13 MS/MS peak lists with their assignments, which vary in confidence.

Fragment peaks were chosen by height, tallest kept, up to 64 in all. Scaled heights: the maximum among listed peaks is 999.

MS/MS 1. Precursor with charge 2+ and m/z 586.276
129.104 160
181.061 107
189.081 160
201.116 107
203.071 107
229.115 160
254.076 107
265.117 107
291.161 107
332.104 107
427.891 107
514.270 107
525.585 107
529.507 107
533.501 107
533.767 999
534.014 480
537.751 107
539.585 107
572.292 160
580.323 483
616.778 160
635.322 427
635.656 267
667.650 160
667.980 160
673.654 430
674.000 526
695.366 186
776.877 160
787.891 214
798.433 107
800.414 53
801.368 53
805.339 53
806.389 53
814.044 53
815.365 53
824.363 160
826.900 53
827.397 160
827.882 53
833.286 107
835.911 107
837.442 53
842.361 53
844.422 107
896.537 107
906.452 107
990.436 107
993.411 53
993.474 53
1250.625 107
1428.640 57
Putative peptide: unassigned

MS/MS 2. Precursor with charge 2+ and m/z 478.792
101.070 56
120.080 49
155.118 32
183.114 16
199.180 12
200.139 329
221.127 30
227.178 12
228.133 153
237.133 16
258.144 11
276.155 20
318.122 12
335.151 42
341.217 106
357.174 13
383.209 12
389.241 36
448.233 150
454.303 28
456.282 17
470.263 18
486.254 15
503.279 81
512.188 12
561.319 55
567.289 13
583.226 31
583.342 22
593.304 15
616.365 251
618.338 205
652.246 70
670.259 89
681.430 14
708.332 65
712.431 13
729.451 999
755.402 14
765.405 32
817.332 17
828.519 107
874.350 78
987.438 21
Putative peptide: VQILLNEK
Chance of being right: 0.60
Not ruled out: other (prob. 0.40)
Assigned peaks: 276.155: y(2), 503.279: y(4), 616.365: y(5), 729.451: y(6), 228.133: b(2), 341.217: b(3), 454.303: b(4), 681.430: b(6), 258.144: y(2)-H2O, 486.254: y(4)-NH3, 712.431: y(6)-NH3, 200.139: a(2), 357.174: int. LNE, 470.263: int. LLNE, 101.070: immonium Q

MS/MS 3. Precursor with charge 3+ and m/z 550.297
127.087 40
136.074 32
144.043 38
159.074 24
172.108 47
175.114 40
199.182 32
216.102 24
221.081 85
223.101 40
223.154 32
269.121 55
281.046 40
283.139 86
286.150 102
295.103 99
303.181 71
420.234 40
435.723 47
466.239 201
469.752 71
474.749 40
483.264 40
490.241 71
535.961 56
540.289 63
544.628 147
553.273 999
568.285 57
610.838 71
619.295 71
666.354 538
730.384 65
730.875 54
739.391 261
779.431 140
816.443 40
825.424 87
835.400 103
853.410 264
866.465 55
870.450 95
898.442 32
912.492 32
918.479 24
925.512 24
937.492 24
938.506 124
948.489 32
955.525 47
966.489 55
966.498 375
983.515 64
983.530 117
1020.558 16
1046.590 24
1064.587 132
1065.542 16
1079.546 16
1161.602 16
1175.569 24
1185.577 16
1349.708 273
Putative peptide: unidentified

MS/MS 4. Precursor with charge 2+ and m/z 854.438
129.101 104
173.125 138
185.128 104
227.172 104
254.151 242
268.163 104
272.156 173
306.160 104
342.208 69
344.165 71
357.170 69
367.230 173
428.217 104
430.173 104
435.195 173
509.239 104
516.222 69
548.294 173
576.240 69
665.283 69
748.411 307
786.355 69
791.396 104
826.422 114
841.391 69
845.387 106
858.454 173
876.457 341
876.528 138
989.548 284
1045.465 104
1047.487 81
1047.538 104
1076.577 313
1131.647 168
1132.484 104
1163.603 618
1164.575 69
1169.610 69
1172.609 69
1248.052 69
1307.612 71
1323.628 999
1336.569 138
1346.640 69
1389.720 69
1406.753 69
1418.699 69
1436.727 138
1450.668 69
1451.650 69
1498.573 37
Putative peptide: ALSLC[Carbamidomethyl]SSLQSLLEMR
Chance of being right: 0.99
Not ruled out: none
Assigned peaks: 306.160: y(2), 435.195: y(3), 548.294: y(4), 748.411: y(6), 876.457: y(7), 989.548: y(8), 1076.577: y(9), 1163.603: y(10), 1323.628: y(11), 1436.727: y(12), 185.128: b(2), 272.156: b(3), 858.454: y(7)-H2O, 1418.699: y(12)-H2O, 254.151: b(3)-H2O, 367.230: b(4)-H2O

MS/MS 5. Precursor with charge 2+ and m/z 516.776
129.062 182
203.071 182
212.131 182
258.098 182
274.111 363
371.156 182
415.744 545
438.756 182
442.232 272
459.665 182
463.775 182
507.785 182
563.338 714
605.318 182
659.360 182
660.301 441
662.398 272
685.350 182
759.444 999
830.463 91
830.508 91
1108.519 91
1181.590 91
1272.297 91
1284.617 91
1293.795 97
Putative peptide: SDAPVPYKR
Chance of being right: 0.80
Not ruled out: other (prob. 0.20)
Assigned peaks: 563.338: y(4), 662.398: y(5), 759.444: y(6), 415.744: y(7)++, 371.156: b(4)

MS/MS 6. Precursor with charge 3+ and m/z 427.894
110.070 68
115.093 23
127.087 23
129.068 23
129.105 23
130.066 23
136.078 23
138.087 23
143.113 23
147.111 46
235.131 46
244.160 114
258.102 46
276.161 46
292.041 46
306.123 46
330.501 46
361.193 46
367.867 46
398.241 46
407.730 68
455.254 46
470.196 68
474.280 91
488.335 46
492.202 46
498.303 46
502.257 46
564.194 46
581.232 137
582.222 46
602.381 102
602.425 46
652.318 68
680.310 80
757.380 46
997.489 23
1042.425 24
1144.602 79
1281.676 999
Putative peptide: HGEEQVKIWR
Chance of being right: 0.75
Not ruled out: other (prob. 0.25)
Assigned peaks: 361.193: y(2), 474.280: y(3), 602.381: y(4), 1144.602: y(9), 581.232: b(5), 680.310: b(6), 306.123: b(3)-H2O, 564.194: b(5)-NH3, 1281.676: precursor, 110.070: immonium H

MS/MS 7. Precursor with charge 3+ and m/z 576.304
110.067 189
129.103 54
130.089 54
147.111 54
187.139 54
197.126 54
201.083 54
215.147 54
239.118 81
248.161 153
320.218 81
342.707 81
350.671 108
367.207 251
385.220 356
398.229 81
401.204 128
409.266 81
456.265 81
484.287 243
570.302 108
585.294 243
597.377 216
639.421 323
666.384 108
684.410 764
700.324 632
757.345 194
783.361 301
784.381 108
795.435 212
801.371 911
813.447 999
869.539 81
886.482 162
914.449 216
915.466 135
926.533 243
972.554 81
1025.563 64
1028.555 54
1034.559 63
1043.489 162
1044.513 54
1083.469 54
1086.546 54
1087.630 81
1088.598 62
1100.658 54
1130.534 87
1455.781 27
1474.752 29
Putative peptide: no reliable match

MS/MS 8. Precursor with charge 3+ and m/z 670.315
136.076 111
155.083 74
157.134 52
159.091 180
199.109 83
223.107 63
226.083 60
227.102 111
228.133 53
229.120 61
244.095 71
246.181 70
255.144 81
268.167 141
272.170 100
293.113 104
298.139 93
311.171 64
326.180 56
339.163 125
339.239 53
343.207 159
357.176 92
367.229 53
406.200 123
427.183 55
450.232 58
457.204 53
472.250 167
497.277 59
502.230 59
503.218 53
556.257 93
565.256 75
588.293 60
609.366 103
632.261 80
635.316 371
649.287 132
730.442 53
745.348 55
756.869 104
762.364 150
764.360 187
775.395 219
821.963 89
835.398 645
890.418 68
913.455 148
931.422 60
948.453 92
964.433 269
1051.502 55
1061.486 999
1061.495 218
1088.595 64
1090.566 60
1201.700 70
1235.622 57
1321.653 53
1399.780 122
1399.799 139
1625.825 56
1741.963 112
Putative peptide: unknown

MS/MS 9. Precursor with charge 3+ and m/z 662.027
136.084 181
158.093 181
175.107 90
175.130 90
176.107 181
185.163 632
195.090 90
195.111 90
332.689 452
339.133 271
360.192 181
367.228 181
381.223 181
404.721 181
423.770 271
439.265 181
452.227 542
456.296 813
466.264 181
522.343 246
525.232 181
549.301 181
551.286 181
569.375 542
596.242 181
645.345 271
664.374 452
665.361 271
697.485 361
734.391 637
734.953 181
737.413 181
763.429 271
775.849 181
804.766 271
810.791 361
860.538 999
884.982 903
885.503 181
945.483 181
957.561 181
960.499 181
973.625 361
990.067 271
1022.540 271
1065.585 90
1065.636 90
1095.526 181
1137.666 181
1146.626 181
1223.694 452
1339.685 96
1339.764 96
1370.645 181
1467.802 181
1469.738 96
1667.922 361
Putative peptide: no reliable match

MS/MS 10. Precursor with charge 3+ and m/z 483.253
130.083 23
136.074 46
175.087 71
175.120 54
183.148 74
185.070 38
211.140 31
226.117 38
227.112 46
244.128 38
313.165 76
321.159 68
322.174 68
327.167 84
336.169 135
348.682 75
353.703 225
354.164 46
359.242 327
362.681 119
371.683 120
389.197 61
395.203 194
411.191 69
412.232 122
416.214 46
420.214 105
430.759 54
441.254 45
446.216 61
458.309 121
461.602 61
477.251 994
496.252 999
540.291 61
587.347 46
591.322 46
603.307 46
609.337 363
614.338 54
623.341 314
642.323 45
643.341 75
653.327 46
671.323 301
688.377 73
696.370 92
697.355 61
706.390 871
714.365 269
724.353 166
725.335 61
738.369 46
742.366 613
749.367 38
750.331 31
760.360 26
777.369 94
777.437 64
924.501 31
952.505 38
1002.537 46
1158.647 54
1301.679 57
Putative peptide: no peptide assigned

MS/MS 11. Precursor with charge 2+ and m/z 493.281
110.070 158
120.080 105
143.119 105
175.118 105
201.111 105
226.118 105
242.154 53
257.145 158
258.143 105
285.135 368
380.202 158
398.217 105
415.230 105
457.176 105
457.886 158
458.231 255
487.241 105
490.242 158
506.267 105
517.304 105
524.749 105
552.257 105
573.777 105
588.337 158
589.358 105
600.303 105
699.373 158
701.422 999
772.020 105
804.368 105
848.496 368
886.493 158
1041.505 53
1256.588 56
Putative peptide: HFLAAGLTR
Chance of being right: 0.85
Not ruled out: other (prob. 0.15)
Assigned peaks: 175.118: y(1), 517.304: y(5), 588.337: y(6), 701.422: y(7), 848.496: y(8), 285.135: b(2), 398.217: b(3), 380.202: b(3)-H2O, 257.145: a(2), 110.070: immonium H, 120.080: immonium F

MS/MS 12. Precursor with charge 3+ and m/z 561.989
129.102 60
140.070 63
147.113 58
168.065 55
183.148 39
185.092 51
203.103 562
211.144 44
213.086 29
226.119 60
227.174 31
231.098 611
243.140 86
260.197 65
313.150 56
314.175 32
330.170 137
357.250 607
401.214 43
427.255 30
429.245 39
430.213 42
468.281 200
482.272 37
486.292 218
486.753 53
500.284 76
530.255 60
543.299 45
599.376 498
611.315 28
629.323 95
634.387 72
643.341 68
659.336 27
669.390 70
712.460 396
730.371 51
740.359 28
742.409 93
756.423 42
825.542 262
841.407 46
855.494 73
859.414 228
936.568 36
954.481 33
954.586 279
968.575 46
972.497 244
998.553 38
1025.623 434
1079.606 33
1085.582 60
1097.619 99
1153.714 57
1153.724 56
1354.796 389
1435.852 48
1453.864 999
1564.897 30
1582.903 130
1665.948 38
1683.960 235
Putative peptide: none found

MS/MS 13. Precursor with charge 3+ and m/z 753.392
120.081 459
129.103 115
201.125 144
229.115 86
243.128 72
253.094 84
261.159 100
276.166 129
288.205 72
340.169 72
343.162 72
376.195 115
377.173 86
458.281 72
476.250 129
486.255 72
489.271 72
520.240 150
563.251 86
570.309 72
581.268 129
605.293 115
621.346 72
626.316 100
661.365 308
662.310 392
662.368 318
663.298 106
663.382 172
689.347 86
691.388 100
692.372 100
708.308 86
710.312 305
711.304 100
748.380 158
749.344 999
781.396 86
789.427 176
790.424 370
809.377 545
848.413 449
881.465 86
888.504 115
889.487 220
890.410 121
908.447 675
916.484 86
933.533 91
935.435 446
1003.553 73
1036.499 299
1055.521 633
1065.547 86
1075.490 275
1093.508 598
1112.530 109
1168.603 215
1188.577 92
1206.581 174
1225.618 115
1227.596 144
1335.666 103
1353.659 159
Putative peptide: no reliable match

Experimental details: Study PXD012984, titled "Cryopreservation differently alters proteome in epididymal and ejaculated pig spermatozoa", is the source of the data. Sample source (organism): Sus scrofa domesticus. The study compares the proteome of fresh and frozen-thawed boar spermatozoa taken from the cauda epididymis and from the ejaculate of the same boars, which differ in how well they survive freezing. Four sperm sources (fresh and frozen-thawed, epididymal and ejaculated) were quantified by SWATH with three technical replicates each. Conditions of this sample: material: spermatozoa. The proteins were cleaved with trypsin. The peptides were measured on TripleTOF 5600.